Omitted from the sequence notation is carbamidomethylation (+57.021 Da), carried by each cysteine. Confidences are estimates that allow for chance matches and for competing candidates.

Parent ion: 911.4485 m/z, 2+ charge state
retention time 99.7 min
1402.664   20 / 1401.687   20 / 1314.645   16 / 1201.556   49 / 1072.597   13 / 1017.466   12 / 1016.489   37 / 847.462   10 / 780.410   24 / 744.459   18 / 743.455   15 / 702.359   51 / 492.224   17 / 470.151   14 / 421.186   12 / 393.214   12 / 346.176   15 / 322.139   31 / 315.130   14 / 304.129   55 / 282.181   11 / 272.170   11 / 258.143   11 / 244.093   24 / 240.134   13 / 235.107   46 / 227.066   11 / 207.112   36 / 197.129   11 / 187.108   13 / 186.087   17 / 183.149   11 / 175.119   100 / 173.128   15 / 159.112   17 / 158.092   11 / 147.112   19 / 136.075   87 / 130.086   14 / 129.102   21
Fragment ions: 175.119 is y1, 421.186 is y3, 492.224 is y4, 702.359 is y6, 1016.489 is y9, 1201.556 is y11, 1314.645 is y12, 235.107 is b2, 322.139 is b3, 1401.687 is b14, 158.092 is y1-NH3, 304.129 is b3-H2O, 207.112 is a2, 159.112 is internal SV-CO, 186.087 is internal GQ, 187.108 is internal SV, 240.134 is internal ASV-H2O, 258.143 is internal ASV, 282.181 is internal PIA, 315.130 is internal GQE, 136.075 is Y immonium
Call: YASVSLGQGQEPIAMDR, 99%
Modifications: none
Calculated monoisotopic mass: 1820.8727 Da
Explained intensity: 70%
Measured neutral mass: 1820.882 Da
Residues the ladder does not order: Y1-A2, V4-S5, G7-Q8, G9-E11, P12-I13, M15-D16

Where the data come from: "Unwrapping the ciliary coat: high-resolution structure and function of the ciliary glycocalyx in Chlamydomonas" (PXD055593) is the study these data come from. Sample source (organism): Chlamydomonas reinhardtii. The study characterises the ciliary glycocalyx of Chlamydomonas reinhardtii, whose main component is the mucin-like glycoprotein FMG1B, using cryo-EM, cryo-ET and proteomics, and compares wild type with fmg1b and fmg1a-fmg1b mutants. The runs deposited here are in-source CID LC-MS/MS analyses of isolated cilia from the wild-type strain, used to identify N-glycosites of FMG1B. Conditions of this sample: strain: M32; genotype: wild type; material: isolated cilia. The protein sample was treated with trypsin for digestion. Setup: Q Exactive HF, HCD.